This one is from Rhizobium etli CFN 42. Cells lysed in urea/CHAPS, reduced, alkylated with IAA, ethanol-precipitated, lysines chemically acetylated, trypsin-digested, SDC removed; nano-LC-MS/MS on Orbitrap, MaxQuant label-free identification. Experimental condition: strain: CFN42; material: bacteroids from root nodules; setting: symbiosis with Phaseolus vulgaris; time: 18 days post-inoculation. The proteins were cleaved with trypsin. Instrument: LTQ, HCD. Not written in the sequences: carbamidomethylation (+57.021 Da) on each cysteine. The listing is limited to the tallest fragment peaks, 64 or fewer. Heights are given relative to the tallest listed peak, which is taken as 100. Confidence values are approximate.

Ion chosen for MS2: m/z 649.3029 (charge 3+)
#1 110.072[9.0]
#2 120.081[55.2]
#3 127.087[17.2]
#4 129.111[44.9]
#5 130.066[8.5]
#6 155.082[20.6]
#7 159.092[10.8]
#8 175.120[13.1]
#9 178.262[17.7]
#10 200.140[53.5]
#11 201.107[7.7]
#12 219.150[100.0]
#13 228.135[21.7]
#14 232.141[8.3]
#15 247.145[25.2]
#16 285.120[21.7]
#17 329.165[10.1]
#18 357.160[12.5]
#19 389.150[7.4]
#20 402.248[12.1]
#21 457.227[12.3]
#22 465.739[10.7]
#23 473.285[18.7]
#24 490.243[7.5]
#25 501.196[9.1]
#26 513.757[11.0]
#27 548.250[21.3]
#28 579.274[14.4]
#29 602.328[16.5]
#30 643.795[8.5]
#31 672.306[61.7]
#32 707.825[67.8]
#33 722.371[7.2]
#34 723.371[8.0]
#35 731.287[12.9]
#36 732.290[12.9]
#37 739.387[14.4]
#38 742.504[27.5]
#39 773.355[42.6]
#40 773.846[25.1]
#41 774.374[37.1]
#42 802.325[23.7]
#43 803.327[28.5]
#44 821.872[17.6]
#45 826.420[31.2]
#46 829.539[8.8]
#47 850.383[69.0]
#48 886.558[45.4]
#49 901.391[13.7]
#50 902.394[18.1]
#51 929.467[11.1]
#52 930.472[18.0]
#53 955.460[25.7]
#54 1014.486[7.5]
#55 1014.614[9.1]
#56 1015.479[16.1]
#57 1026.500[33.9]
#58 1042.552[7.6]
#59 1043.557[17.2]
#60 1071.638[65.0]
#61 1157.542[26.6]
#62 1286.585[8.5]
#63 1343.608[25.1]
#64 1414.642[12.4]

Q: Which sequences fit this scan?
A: FVGPMAGEMAESHEAGLGR
Probability correct: 99%
Runners-up: none

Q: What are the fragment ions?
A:
- 110.072: immonium H
- 120.081: immonium F
- 127.087: int. GP-CO
- 155.082: int. GP
- 175.120: y1
- 219.150: a2
- 228.135: int. GLG
- 232.141: y2
- 247.145: b2
- 357.160: int. GPMA
- 389.150: int. MAGE
- 402.248: y4
- 473.285: y5
- 513.757: y10++
- 548.250: y16+++
- 579.274: y11++
- 602.328: y6
- 643.795: y12++
- 672.306: y13++
- 707.825: y14++
- 739.387: y7
- 821.872: y16++
- 826.420: y8
- 850.383: y17++
- 902.394: b9-H2O
- 955.460: y9
- 1026.500: y10
- 1157.542: y11
- 1286.585: y12
- 1343.608: y13
- 1414.642: y14